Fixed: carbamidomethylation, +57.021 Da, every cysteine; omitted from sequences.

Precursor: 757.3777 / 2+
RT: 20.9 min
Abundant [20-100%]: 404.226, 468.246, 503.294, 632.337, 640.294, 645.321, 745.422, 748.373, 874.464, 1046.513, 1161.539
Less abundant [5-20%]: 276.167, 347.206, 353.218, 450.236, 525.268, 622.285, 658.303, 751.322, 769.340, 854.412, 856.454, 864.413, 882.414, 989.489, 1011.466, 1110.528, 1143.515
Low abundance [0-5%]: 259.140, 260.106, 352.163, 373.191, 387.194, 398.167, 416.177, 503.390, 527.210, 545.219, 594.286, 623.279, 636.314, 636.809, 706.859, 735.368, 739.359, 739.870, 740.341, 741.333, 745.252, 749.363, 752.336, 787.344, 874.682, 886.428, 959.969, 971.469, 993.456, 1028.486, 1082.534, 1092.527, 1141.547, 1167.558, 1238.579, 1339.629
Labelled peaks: 276.167 (y2 +TR), 347.206 (y3 +A), 404.226 (y4 +G), 503.294 (y5 +V), 632.337 (y6 +E), 745.422 (y7 +L), 874.464 (y8 +E), 989.489 (y9 +D), 1046.513 (y10 +G), 1161.539 (y11 +D), 645.321 (y12++ +K), 353.218 (b3 +[-17.0265]-QLK), 468.246 (b4 +D), 525.268 (b5 +G), 640.294 (b6 +D), 769.340 (b7 +E), 882.414 (b8 +L), 1011.466 (b9 +E), 1110.528 (b10 +V), 1167.558 (b11 +G), 1339.629 (b13 +AT), 259.140 (y2-NH3), 856.454 (y8-H2O), 636.314 (y12-H2O++), 636.809 (y12-NH3++), 450.236 (b4-H2O), 622.285 (b6-H2O), 751.322 (b7-H2O), 864.413 (b8-H2O), 993.456 (b9-H2O), 1092.527 (b10-H2O), 1082.534 (a10), 748.373 (precursor-H2O++), 416.177 (int KDGD)
Best hit: [-17.0265]-QLKDGDELEVGATR
How sure: 0.99
Close rivals: n/a
Modifications: cyclisation to pyroglutamate on the N-terminus; Chemical formula: C63H104N18O25; Explained intensity: 90%; Cleavages seen: 12 of 13; Organism: Myxococcus xanthus; Observed mass: 1512.741 Da

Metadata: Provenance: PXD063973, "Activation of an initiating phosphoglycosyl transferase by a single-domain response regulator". Organism(s): Myxococcus xanthus DK 1622. Sample conditions: strain: DK1622 background; material: cells. Proteolysis: trypsin. MS instrument: Orbitrap Exploris 480 | fragmentation: HCD.